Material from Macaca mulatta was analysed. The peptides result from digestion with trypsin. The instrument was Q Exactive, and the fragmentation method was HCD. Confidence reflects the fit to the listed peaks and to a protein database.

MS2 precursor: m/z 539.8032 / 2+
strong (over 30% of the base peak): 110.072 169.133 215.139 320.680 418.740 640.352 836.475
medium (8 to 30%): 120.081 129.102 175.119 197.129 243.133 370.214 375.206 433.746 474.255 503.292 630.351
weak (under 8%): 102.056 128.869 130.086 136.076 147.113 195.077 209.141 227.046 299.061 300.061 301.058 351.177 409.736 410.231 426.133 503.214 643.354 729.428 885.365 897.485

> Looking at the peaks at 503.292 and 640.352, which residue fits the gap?
The match is histidine (H): gap 137.060, residue mass 137.059.

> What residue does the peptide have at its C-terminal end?
R (arginine).

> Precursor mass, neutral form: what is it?
The neutral mass is 1077.592 Da, from (m/z − 1.00728) × 2.

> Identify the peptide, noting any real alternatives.
  LEPVHSQLR - 0.98

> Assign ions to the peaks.
175.119 -> y1; 503.292 -> y4; 640.352 -> y5; 320.680 -> y5^2; 370.214 -> y6^2; 836.475 -> y7; 418.740 -> y7^2; 243.133 -> b2; 409.736 -> y7-H2O^2; 410.231 -> y7-NH3^2; 474.255 -> y8-H2O^2; 215.139 -> a2; 169.133 -> internal PV-CO; 197.129 -> internal PV; 102.056 -> E immonium; 110.072 -> H immonium

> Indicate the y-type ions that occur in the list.
y1, y4, y5, y6 and y7.

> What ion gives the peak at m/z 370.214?
Identity of m/z 370.214: y6^2 - the last 6 residues (VHSQLR), charge 2+.

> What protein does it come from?
Peptidoglycan recognition protein 2 (PGLYRP2, F6YYJ9), residues 346 to 354 (not unique: other genes encoding it, 1).

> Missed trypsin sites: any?
Missed sites: 0.